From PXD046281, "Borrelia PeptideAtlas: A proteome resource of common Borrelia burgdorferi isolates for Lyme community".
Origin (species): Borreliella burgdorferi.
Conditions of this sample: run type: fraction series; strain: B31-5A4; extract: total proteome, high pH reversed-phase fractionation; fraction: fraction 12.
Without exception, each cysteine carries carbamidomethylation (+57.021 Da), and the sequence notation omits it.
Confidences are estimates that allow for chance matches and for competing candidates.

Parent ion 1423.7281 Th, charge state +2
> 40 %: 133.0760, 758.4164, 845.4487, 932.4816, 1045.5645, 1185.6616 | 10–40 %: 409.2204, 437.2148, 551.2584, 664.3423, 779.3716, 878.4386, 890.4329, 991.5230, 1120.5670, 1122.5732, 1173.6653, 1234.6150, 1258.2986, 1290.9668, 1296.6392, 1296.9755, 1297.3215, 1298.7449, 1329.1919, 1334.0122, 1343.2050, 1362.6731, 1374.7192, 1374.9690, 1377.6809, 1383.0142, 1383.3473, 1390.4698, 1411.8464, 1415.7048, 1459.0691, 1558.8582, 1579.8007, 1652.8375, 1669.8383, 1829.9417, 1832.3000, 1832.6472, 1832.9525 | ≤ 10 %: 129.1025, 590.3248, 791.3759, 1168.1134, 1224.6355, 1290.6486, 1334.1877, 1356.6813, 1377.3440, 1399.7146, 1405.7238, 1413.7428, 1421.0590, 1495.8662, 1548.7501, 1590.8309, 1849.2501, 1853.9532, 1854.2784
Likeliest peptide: no confident match